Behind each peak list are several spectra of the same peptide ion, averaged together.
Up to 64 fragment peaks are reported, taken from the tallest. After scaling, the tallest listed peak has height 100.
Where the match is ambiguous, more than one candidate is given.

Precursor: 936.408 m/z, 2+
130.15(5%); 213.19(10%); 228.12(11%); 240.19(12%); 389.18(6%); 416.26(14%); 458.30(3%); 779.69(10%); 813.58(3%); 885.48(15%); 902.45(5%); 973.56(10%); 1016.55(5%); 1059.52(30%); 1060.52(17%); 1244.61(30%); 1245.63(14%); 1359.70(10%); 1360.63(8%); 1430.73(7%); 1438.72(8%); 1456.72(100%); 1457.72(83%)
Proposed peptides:
- GGGMIPDGQSSGC[+57.0215]LC[+57.0215]FTK - 0.90
PTMs: carbamidomethylation on C13 and carbamidomethylation on C15
Theoretical neutral mass: 1870.8012 Da
Explained intensity: 82%
Backbone bonds with an ion: 5 of 17
Annotation:
130.15(5%) = y1-NH3; 213.19(10%) = none; 228.12(11%) = none; 240.19(12%) = none; 389.18(6%) = none; 416.26(14%) = b5; 458.30(3%) = none; 779.69(10%) = none; 813.58(3%) = b9; 885.48(15%) = y7; 902.45(5%) = none; 973.56(10%) = none; 1016.55(5%) = a12; 1059.52(30%) = y9; 1060.52(17%) = y9 13C; 1244.61(30%) = y11; 1245.63(14%) = y11 13C; 1359.70(10%) = y12; 1360.63(8%) = y12 13C; 1430.73(7%) = none; 1438.72(8%) = y13-H2O; 1456.72(100%) = y13; 1457.72(83%) = y13 13C

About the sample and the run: The biological source of the sample is Zea mays. The peptide ions were fragmented by HCD. Fragment tolerance: 0.5 m/z.